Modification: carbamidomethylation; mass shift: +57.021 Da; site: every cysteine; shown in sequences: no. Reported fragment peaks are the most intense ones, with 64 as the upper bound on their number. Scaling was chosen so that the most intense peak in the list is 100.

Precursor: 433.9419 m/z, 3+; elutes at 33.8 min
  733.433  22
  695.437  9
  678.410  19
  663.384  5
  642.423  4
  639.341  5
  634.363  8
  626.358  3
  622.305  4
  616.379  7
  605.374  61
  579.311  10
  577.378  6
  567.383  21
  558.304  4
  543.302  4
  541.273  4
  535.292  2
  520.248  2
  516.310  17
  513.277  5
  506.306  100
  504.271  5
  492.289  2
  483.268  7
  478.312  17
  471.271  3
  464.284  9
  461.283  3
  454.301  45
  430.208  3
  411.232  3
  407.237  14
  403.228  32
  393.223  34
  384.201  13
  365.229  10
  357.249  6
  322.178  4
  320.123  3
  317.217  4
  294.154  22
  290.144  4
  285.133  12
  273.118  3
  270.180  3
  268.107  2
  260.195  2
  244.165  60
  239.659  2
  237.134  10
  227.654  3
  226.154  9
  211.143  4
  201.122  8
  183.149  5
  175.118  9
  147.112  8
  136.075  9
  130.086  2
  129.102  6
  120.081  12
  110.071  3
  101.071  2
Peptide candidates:
1) VHGVLVQLPLPK (prob. 0.99)
Modified residues: none | Theoretical neutral mass: 1298.8074 Da | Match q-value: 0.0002 | Measured neutral mass: 1298.804 Da
Assigned peaks:
- b5, 506.306
- b6, 605.374
- y2, 244.165
- y4, 454.301
- b4, 393.223
- b3, 294.154
- b7, 733.433
- y5, 567.383
- y6-NH3, 678.410
- a5, 478.312
- internal-HGVL, 407.237
- b2, 237.134
- a4, 365.229
- y2-H2O, 226.154
- y6, 695.437
- y1, 147.112
- y3, 357.249
- a6, 577.378
- y1-H2O, 129.102
- internal-LP-CO, 183.149
- internal-LP, 211.143
- y4++, 227.654
- internal-GVL, 270.180
- immonium H, 110.071
- y1-NH3, 130.086
- immonium Q, 101.071

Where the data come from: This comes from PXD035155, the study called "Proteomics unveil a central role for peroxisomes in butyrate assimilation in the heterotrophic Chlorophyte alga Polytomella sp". Species sampled: Polytomella sp. SAG 198.80. Experimental condition: strain: SAG 198.80; material: cells; medium: HBP medium with butyrate (1 gC/L); time: exponential growth phase. Cleaved with trypsin. Source instrument: Q Exactive HF.